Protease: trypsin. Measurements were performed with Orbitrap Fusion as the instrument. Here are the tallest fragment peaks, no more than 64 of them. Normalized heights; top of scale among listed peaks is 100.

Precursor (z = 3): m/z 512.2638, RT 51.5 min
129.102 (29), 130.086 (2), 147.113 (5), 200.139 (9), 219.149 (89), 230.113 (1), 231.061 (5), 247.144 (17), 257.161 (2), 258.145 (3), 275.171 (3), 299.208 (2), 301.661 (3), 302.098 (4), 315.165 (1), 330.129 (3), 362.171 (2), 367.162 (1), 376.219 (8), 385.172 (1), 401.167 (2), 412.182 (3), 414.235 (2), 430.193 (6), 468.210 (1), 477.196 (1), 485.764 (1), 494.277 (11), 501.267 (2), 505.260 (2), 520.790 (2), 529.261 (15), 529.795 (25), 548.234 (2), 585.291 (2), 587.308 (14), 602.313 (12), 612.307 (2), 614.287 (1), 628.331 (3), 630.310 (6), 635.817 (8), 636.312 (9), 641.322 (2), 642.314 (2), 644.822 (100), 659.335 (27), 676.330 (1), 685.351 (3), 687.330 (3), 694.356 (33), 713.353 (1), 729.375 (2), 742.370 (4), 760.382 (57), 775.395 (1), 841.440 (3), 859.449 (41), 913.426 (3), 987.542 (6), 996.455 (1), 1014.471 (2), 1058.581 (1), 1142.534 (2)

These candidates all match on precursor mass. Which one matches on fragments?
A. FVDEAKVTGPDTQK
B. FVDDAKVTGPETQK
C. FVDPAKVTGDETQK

Option B. Matched ions (b and y): 8 for A, 22 for B and 9 for C.

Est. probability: 99%
Peak labels: 129.102 (y1-H2O), 130.086 (y1-NH3), 147.113 (y1), 200.139 (internal AK), 219.149 (a2), 230.113 (internal TQ), 231.061 (internal DD), 247.144 (b2), 257.161 (y2-H2O), 258.145 (y2-NH3), 275.171 (y2), 299.208 (internal AKV), 301.661 (y5 2+), 302.098 (internal DDA), 315.165 (internal DAK), 330.129 (internal VDD), 362.171 (b3), 376.219 (y3), 385.172 (internal TGPE), 401.167 (internal VDDA), 414.235 (internal DAKV), 430.193 (internal DDAK), 477.196 (b4), 485.764 (y9-NH3 2+), 494.277 (y9 2+), 505.260 (y4), 520.790 (y10-H2O 2+), 529.795 (y10 2+), 548.234 (b5), 585.291 (y5-NH3), 587.308 (y11 2+), 602.313 (y5), 635.817 (y12-H2O 2+), 636.312 (y12-NH3 2+), 641.322 (y6-H2O), 642.314 (y6-NH3), 644.822 (y12 2+), 659.335 (y6), 676.330 (b6), 685.351 (y13-H2O 2+), 694.356 (y13 2+), 742.370 (y7-H2O), 760.382 (y7), 775.395 (b7), 841.440 (y8-H2O), 859.449 (y8), 987.542 (y9), 1058.581 (y10), 1142.534 (b11-NH3)